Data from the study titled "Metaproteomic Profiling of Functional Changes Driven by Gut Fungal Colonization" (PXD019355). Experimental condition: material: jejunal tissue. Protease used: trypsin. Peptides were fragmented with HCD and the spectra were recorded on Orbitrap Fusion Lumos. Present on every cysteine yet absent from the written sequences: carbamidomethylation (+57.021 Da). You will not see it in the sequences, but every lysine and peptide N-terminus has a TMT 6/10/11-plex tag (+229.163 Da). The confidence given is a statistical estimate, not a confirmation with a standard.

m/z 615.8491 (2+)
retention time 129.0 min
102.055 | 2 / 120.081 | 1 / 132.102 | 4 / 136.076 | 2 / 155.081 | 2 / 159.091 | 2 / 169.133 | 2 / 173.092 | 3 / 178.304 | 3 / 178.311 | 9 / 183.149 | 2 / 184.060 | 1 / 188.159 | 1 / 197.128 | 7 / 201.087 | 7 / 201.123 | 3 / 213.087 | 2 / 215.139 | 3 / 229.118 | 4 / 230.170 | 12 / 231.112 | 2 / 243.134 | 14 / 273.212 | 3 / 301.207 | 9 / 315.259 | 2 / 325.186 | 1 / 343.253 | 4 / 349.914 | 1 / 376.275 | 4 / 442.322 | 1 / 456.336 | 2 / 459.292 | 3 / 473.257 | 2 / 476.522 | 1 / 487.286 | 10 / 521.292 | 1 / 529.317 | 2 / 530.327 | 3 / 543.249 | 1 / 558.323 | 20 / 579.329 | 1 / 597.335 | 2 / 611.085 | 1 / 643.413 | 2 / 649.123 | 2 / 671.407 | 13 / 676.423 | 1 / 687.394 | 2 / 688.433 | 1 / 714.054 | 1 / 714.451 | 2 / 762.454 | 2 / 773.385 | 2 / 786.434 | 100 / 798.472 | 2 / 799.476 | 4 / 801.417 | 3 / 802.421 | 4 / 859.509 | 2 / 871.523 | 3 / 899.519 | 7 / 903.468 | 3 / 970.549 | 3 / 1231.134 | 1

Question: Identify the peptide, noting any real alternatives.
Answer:
1) AWALDIAEL (99%)

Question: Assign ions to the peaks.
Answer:
mz,ion
132.102,y1
301.207,b1
487.286,b2
558.323,b3
671.407,b4
786.434,b5
899.519,b6
970.549,b7
243.134,y2-H2O
273.212,a1
459.292,a2
530.327,a3
643.413,a4
871.523,a6
173.092,internal AE-CO
201.087,internal AE
201.123,internal LD-CO
229.118,internal LD
102.055,E immonium
159.091,W immonium
230.170,cleaved tag